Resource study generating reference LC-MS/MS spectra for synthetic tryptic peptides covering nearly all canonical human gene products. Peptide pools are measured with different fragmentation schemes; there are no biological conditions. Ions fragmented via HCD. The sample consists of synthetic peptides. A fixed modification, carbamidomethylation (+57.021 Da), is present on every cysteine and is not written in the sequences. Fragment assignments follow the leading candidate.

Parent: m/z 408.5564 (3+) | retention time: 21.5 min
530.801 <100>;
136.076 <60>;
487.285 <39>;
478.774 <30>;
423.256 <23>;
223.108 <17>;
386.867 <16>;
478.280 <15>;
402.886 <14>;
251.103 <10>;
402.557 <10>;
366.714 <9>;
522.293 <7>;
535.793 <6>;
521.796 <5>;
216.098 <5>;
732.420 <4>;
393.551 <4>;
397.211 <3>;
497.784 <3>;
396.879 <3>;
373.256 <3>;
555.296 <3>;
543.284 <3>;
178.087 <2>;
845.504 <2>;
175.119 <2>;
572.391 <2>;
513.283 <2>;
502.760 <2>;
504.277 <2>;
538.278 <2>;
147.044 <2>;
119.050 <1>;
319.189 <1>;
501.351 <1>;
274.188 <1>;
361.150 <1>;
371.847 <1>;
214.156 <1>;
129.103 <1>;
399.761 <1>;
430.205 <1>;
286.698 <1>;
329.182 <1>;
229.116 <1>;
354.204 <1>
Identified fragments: 175.119 = y1 +R; 274.188 = y2 +V; 373.256 = y3 +V; 501.351 = y4 +K; 572.391 = y5 +A; 286.698 = y5²⁺; 732.420 = y6 +C; 366.714 = y6²⁺; 845.504 = y7 +I; 423.256 = y7²⁺; 487.285 = y8²⁺ +Q; 530.801 = y9²⁺ +S; 354.204 = y9³⁺; 251.103 = b2 +YS; 478.774 = y8-NH3²⁺; 521.796 = y9-H2O²⁺; 522.293 = y9-NH3²⁺; 361.150 = b3-H2O; 223.108 = a2; 402.557 = precursor-H2O³⁺; 402.886 = precursor-NH3³⁺; 216.098 = int(SQ); 329.182 = int(SQI); 136.076 = immonium Y
Best hit: YSQICAKVVR (0.99)
Mods: only the fixed ones
Elemental formula: C53H90N16O15S
Precursor mass error: -1.5 ppm
Explained intensity: 82%
Measured neutral mass: 1222.647 Da